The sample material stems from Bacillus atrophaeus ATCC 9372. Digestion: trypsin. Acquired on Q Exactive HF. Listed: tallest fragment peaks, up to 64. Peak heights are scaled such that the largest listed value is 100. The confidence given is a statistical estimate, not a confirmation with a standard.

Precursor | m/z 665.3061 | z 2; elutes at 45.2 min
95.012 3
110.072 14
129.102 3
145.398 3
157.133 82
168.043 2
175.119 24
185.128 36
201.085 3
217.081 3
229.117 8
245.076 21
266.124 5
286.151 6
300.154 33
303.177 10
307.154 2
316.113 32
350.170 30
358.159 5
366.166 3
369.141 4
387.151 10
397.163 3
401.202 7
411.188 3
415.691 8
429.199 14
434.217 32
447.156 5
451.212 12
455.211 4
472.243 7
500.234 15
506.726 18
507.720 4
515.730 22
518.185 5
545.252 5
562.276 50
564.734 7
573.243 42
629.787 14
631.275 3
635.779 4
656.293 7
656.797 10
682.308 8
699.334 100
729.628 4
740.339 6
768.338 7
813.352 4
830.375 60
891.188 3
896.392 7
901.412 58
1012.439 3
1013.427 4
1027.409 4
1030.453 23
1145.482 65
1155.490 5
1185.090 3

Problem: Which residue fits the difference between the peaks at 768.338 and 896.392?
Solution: Peak-to-peak difference 128.054; matches glutamine (Q), residue mass 128.059.

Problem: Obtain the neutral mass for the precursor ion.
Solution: 1328.598 Da. Working: subtract the proton mass 1.00728 from the m/z, then multiply by 2.

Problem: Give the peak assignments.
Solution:
imm H 110.072
a(2) 157.133
y(1) 175.119
b(2) 185.128
EA internal 201.085
DE-CO internal 217.081
LD internal 229.117
DE internal 245.076
HQ internal 266.124
y(2)-NH3 286.151
b(3) 300.154
y(2) 303.177
DEA internal 316.113
y(5)^2 350.170
LDE internal 358.159
MHQ internal 397.163
a(4) 401.202
b(4)-H2O 411.188
y(6)^2 415.691
b(4) 429.199
y(3) 434.217
DEAM internal 447.156
y(7)^2 451.212
a(5) 472.243
b(5) 500.234
y(8)-H2O^2 506.726
y(8)^2 515.730
y(4)-NH3 545.252
y(4) 562.276
y(9)-NH3^2 564.734
y(9)^2 573.243
y(10)^2 629.787
b(6) 631.275
p-H2O^2 656.293
p-NH3^2 656.797
y(5)-NH3 682.308
y(5) 699.334
a(7) 740.339
b(7) 768.338
y(6)-NH3 813.352
y(6) 830.375
b(8) 896.392
y(7) 901.412
y(8)-H2O 1012.439
y(8)-NH3 1013.427
y(8) 1030.453
y(9) 1145.482
b(10) 1155.490

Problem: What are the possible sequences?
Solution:
#1 ALDEAMHQMQR	0.99

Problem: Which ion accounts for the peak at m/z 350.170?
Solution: The peak at m/z 350.170 is y(5)^2: the last 5 residues (HQMQR), charge 2+.

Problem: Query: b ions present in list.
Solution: b2, b3, b4, b5, b6, b7, b8 and b10.

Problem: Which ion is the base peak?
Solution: m/z 699.334 is assigned as y(5), that is, the last 5 residues (HQMQR), charge 1+.